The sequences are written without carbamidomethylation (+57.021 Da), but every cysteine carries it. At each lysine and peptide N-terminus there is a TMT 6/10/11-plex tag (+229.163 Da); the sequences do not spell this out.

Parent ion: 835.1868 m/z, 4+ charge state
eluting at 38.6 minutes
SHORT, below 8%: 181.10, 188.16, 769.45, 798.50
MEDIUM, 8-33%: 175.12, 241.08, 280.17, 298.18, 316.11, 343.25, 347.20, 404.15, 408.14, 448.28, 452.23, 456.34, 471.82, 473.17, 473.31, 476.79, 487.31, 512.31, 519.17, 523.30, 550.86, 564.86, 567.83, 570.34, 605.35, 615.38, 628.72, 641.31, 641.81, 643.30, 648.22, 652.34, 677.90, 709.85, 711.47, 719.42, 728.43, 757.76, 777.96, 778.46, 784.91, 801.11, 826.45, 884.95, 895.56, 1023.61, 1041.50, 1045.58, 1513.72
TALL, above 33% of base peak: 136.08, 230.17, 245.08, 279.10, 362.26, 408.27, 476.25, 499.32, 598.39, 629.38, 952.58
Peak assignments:
y1 +R: 175.12
y3 +TA: 347.20
y4 +E: 476.25
y7 +PKD: 1045.58
y7^2: 523.30
y9^2 +EE: 652.34
y10^2 +D: 709.85
b1 +L: 343.25
b2 +L: 456.34
b4^2 +KE: 471.82
b6^2 +GE: 564.86
b7^2 +E: 629.38
b8^2 +P: 677.90
b9^2 +T: 728.43
b10^2 +V: 777.96
b9-H2O^2: 719.42
b10-NH3^2: 769.45
int. PTV-H2O: 280.17
int. PTV: 298.18
int. EGE: 316.11
int. PKD: 570.34
imm(Y): 136.08
whole tag: 230.17
b10^2 13C: 778.46
Best candidate: LLKEGEEPTVYSDDEEPKDETAR [99%]
Formula: C136[13C]12H236N31[15N]3O52
Intensity explained: 37%
Backbone bonds with an ion: 14 of 22
From protein: Membrane-associated progesterone receptor component 1 (Pgrmc1, O55022)
Residues the ladder does not order: K3-E4, G5-E6, Y11-D13, P17-D19, T21-A22

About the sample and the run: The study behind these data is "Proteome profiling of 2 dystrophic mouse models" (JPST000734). The sample was sourced from Mus musculus. Recorded for this sample: strain: C57BL/6 background; material: tibialis anterior muscle; health: mixed: healthy and Duchenne muscular dystrophy models; multiplexed genotypes: wild type, mdx, mdx52 (3 mice each); fraction: IEF fraction 23. The digesting enzyme was trypsin. Mass spectrometer Q Exactive, fragmentation HCD.